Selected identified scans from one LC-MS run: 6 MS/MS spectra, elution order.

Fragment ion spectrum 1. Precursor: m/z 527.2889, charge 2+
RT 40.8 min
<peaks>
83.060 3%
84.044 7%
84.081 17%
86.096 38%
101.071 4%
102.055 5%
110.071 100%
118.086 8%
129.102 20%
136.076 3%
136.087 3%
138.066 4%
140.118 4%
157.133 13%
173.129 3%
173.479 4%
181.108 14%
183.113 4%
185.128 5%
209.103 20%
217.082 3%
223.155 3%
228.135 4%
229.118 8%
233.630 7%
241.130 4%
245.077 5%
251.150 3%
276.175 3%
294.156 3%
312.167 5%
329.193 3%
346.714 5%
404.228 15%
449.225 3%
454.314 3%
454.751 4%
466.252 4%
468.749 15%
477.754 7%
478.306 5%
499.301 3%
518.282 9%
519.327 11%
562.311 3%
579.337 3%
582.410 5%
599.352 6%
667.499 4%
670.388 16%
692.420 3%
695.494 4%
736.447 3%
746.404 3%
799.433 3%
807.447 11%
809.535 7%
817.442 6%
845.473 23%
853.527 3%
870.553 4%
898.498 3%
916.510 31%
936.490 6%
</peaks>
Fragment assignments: y1+ (118.086), y7+ (845.473), y8+ (916.510), b2+ (209.103), b4+ (466.252), b4++ (233.630), b5+ (579.337), b6+ (692.420), b6++ (346.714), b7+ (807.447), b7++ (404.228), b8+ (936.490), b8++ (468.749), y2-H2O+ (229.118), y8-H2O+ (898.498), b4-NH3+ (449.225), b5-NH3+ (562.311), a2+ (181.108), prec-H2O++ (518.282), DE-CO internal (217.082), DE internal (245.077), ATR internal (329.193), imm. E-H2O (84.044), imm. L/I (86.096), imm. E (102.055), imm. H (110.071)
Candidate: HATRIIDEV
Probability correct: 99%
Theoretical neutral mass: 1052.5615 Da | Precursor mass error: +1.7 ppm | Intensity explained: 63%
Probable co-eluting peptide: ALLRKINQV, 2+, precursor 527.84. Ions: b2+ (185.128), b4+ (454.314), b5+ (582.410), b6+ (695.494), b7+ (809.535), y7+ (870.553)

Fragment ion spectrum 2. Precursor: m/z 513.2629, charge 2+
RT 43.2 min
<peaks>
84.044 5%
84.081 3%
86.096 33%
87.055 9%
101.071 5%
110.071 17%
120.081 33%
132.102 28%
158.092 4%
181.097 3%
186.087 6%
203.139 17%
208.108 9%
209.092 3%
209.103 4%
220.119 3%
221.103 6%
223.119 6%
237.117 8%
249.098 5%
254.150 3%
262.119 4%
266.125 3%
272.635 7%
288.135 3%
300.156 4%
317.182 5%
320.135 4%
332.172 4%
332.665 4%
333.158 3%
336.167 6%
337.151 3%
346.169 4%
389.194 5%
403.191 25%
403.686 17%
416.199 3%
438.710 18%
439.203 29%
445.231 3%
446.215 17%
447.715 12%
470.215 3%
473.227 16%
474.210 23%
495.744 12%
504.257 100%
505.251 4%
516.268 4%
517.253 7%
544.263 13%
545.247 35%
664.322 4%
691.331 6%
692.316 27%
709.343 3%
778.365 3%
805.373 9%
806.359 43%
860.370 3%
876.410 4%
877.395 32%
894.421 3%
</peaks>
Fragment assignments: y1+ (132.102), y2+ (203.139), y3+ (317.182), b6+ (709.343), b8+ (894.421), b8++ (447.715), y3-NH3+ (300.156), b2-H2O+ (208.108), b2-NH3+ (209.092), b3-H2O+ (336.167), b3-NH3+ (337.151), b4-H2O+ (473.227), b4-NH3+ (474.210), b4-H2O++ (237.117), b5-H2O+ (544.263), b5-NH3+ (545.247), b5-H2O++ (272.635), b6-H2O+ (691.331), b6-NH3+ (692.316), b6-H2O++ (346.169), b7-H2O+ (805.373), b7-NH3+ (806.359), b7-H2O++ (403.191), b7-NH3++ (403.686), b8-H2O+ (876.410), b8-NH3+ (877.395), b8-H2O++ (438.710), b8-NH3++ (439.203), a1+ (101.071), prec-H2O++ (504.257), NA-CO internal (158.092), NA internal (186.087), HA internal (209.103), FN internal (262.119), QH internal (266.125), AFN internal (333.158), HAFN internal (470.215), imm. Q-NH3 (84.044), imm. L/I (86.096), imm. N (87.055), imm. H (110.071), imm. F (120.081)
Candidate: QPQHAFNAL
Probability correct: 90%
Theoretical neutral mass: 1024.5090 Da | Precursor mass error: +2.2 ppm | Intensity explained: 86%

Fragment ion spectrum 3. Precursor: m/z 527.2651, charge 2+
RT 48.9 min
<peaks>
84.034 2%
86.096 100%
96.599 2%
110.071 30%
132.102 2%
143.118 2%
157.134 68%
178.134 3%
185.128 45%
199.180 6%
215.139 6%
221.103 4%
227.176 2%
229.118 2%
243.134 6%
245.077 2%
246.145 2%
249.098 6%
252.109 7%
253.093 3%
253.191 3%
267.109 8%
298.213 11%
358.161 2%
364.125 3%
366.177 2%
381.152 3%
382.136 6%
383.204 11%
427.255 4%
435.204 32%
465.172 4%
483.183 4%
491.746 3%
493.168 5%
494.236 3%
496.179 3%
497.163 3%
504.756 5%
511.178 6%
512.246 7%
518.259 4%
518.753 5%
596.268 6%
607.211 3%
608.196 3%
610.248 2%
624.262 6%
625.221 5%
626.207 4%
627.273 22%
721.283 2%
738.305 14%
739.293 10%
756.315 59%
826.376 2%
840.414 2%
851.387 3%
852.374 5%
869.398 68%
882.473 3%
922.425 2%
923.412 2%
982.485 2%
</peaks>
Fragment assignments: y1+ (132.102), y2+ (246.145), y3+ (383.204), y4+ (512.246), y5+ (627.273), y6+ (756.315), y7+ (869.398), y7++ (435.204), y8+ (982.485), y8++ (491.746), b2+ (185.128), b3+ (298.213), b4+ (427.255), b8+ (922.425), y2-NH3+ (229.118), y3-NH3+ (366.177), y4-H2O+ (494.236), y5-NH3+ (610.248), y6-H2O+ (738.305), y6-NH3+ (739.293), y7-H2O+ (851.387), y7-NH3+ (852.374), a2+ (157.134), prec-H2O++ (518.259), prec-NH3++ (518.753), LI-CO internal (199.180), IE-CO internal (215.139), LI internal (227.176), IE internal (243.134), ED internal (245.077), EH-H2O internal (249.098), HN internal (252.109), EH internal (267.109), IED internal (358.161), DEH-H2O internal (364.125), EHN internal (381.152), DEH internal (382.136), DEHN internal (496.179), EDEH internal (511.178), imm. L/I (86.096), imm. H (110.071)
Candidate: ALIEDEHNL
Probability correct: 99%
Theoretical neutral mass: 1052.5138 Da | Precursor mass error: +1.7 ppm | Intensity explained: 88%

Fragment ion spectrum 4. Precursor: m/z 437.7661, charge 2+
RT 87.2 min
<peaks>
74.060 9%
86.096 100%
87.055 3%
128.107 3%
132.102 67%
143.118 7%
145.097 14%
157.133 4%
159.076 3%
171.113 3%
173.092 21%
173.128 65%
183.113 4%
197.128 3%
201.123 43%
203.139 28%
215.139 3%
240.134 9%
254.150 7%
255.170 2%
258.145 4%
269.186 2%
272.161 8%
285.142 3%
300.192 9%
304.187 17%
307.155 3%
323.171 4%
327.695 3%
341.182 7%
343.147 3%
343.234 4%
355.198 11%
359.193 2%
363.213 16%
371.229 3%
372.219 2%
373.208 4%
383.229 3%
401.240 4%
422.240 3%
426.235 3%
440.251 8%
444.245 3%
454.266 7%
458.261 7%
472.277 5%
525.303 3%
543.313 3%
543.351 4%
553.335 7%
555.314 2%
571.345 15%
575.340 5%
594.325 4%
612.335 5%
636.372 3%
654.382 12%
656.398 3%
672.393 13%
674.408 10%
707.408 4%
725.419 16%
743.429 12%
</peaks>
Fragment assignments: y1+ (132.102), y2+ (203.139), y3+ (304.187), y6+ (575.340), y7+ (674.408), b2+ (201.123), b3+ (300.192), b4+ (401.240), b5+ (458.261), b6+ (571.345), b7+ (672.393), b8+ (743.429), y7-H2O+ (656.398), b2-H2O+ (183.113), b4-H2O+ (383.229), b5-H2O+ (440.251), b6-H2O+ (553.335), b7-H2O+ (654.382), b8-H2O+ (725.419), a2+ (173.128), a6+ (543.351), GI-CO internal (143.118), TA-CO internal (145.097), TG internal (159.076), GI internal (171.113), TA internal (173.092), IT-H2O internal (197.128), IT internal (215.139), VTG-H2O internal (240.134), TGI-H2O internal (254.150), VTG internal (258.145), TGI internal (272.161), LVTG internal (371.229), TGIT internal (373.208), imm. T (74.060), imm. L/I (86.096)
Candidate: SLVTGITAL
Probability correct: 99%
Theoretical neutral mass: 873.5171 Da | Precursor mass error: +0.6 ppm | Intensity explained: 82%

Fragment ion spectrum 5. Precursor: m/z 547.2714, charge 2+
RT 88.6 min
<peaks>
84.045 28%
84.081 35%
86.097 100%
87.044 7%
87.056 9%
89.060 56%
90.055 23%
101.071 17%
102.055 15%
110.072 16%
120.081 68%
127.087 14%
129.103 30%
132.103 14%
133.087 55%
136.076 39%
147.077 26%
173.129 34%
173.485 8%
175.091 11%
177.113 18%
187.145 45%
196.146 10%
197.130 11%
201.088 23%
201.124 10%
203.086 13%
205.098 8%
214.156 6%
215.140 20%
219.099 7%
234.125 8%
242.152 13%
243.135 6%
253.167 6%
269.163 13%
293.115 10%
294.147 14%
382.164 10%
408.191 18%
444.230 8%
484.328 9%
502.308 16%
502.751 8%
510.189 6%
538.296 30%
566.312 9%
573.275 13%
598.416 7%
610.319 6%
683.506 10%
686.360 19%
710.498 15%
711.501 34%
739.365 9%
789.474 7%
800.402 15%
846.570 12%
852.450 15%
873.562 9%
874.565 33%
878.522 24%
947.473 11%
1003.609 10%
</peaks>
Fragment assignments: y1+ (90.055), y2+ (147.077), y3+ (294.147), y4+ (408.191), b2+ (203.086), b4+ (444.230), b5+ (573.275), b6+ (686.360), b7+ (800.402), b8+ (947.473), a2+ (175.091), imm. E-H2O (84.045), imm. L/I (86.097), imm. N (87.056), imm. Q (101.071), imm. E (102.055), imm. F (120.081)
Candidate: AMLQELNFGA
Probability correct: 99%
Theoretical neutral mass: 1092.5274 Da | Precursor mass error: +0.8 ppm | Intensity explained: 34%
Probable co-eluting peptide: TLLRLLYEA, 2+, precursor 546.33. Ions: b2+ (215.140), y2+ (219.099), y3+ (382.164), b4+ (484.328), b6+ (710.498), b7+ (873.562)

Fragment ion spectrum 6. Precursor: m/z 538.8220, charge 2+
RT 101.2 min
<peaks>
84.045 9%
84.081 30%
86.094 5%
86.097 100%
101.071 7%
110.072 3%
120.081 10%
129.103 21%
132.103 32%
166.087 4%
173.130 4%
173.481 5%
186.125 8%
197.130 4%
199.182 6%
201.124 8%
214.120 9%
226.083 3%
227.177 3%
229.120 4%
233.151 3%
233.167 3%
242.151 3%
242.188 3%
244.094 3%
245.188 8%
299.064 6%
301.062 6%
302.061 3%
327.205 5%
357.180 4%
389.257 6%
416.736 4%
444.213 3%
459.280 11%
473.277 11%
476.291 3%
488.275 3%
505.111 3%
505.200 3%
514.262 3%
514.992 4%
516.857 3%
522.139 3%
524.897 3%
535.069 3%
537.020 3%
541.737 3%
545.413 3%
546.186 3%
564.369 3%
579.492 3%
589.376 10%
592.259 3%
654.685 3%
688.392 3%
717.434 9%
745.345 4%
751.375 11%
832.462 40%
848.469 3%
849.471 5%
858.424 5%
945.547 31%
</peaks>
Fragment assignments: y1+ (132.103), y2+ (245.188), y4+ (488.275), y6+ (688.392), b2+ (242.188), b3+ (389.257), b4+ (476.291), b5+ (589.376), b6+ (717.434), b7+ (832.462), b7++ (416.736), b8+ (945.547), b8++ (473.277), y2-H2O+ (227.177), SL-CO internal (173.130), SL internal (201.124), DL internal (229.120), LQ internal (242.151), QD internal (244.094), LQD internal (357.180), SLQD internal (444.213), imm. Q-NH3 (84.045), imm. K-NH3 (84.081), imm. L/I (86.097), imm. Q (101.071), imm. F (120.081)
Candidate: KLFSLQDLL
Probability correct: 99%
Theoretical neutral mass: 1075.6277 Da | Precursor mass error: +1.6 ppm | Intensity explained: 67%

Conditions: The sample is from Homo sapiens. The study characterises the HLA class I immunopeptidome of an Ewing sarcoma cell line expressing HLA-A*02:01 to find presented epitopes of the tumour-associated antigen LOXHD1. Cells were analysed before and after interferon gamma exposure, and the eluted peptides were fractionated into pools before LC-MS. Experimental condition: run type: fraction series; strain: SK-N-MC expressing HLA-A*02:01; material: cells; health: Ewing sarcoma; treatment: interferon gamma; dose: 100 IU/mL; time: 24 h; extract: HLA class I peptides (bb7.2 immunoprecipitation); fraction: 6. The samples were not digested with a protease. Data were collected with HCD fragmentation on Orbitrap Fusion.